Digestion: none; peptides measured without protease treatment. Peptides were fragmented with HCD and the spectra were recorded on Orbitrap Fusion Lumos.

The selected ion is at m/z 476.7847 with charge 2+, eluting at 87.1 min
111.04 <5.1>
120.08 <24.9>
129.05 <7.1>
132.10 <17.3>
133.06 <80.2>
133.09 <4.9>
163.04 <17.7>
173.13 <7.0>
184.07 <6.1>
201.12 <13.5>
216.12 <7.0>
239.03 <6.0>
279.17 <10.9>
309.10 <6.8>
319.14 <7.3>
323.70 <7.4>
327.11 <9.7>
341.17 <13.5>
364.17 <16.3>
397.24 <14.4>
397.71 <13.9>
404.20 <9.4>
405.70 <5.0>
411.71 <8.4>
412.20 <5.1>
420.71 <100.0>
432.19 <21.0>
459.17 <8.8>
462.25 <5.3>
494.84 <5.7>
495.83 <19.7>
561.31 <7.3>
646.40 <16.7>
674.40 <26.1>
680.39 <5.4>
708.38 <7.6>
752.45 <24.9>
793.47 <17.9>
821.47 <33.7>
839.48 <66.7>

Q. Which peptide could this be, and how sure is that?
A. ISFRGLFI [confident]

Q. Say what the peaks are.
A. {"839.48": "y7", "821.47": "b7", "674.40": "b6", "752.45": "y6", "120.08": "F immonium", "793.47": "a7", "132.10": "y1", "646.40": "a6", "201.12": "b2", "279.17": "y2", "561.31": "b5", "173.13": "a2"}

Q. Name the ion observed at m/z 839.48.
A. m/z 839.48, ion y7, the last 7 residues (SFRGLFI), charge 1+.

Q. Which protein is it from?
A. Peroxiredoxin-1 (PRDX1, Q06830), residues 125 to 132.

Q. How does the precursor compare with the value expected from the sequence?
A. Since the calculated m/z is 476.7844, the error works out to +0.7 ppm.